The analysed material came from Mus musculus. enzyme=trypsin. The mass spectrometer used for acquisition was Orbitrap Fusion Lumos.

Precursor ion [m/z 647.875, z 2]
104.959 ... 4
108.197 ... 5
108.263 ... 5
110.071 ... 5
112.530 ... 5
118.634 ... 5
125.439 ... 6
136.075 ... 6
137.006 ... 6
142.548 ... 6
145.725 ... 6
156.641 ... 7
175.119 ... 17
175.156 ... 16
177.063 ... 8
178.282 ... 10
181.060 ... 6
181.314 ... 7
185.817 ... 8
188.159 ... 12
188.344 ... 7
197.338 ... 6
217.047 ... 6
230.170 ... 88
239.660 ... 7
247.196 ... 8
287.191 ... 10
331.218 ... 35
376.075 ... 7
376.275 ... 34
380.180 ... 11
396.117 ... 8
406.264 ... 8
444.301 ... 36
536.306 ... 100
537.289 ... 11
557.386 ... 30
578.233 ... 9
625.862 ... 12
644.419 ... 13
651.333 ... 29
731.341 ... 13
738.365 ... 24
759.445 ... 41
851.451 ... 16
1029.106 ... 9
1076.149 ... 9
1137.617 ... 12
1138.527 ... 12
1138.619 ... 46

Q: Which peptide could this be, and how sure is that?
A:
1) [+229.1629]-TLLSN[+0.9840]C[+57.0215]K[+229.1629] (0.99)

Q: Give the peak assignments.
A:
- 230.170: tag ion
- 331.218: b1
- 376.275: y1
- 444.301: b2
- 536.306: y2
- 557.386: b3
- 644.419: b4
- 651.333: y3
- 738.365: y4
- 759.445: b5
- 851.451: y5

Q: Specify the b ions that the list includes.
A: b1, b2, b3, b4 and b5.

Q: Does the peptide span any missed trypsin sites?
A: Zero missed sites.

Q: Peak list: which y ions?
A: y1, y2, y3, y4 and y5.